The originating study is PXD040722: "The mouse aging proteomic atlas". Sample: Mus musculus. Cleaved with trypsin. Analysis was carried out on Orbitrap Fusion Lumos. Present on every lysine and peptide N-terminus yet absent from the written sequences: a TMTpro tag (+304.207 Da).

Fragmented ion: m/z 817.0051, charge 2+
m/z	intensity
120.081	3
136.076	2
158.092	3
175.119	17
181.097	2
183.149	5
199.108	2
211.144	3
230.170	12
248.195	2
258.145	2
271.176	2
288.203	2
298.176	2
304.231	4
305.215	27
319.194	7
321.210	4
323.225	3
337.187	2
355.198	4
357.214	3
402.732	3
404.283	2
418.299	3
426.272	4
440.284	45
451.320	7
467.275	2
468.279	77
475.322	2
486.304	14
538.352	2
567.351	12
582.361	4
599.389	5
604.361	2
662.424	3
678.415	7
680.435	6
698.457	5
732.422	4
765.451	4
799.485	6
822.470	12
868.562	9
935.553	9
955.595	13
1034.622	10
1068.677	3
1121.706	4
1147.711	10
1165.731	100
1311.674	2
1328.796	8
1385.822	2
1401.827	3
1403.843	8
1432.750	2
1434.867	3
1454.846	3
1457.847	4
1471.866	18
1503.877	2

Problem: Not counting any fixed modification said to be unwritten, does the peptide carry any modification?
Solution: None.

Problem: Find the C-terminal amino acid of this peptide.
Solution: That is arginine (R).

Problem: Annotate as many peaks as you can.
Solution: y1 175.119, y2 288.203, y4 486.304, y5 599.389, y6 698.457, y8 868.562, y9 955.595, y10 1068.677, y11 1165.731, b1 468.279, b3 678.415, b4 765.451, b5 822.470, b6 935.553, b7 1034.622, b8 1147.711, y1-NH3 158.092, y2-NH3 271.176, y5-NH3 582.361, y8-NH3++ 426.272, a1 440.284, int(PT-H2O) 181.097, int(PL-CO) 183.149, int(PT) 199.108, int(PL) 211.144, int(LSG) 258.145, int(PLS) 298.176, int(PLSG) 355.198, int(SGLV) 357.214, int(PLSGLV) 567.351, imm(Y) 136.076, intact tag 305.215

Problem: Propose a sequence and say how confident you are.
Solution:
#1 YPLSGLVLPTLR - 0.99

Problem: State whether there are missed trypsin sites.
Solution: The peptide contains none.

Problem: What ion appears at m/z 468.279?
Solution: m/z 468.279 represents b1, namely the first residue (Y), charge 1+.

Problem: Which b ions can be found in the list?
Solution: b1, b3, b4, b5, b6, b7 and b8.

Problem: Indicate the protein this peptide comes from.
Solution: Alkyldihydroxyacetonephosphate synthase, peroxisomal (Agps, Q8C0I1), residues 105 to 116.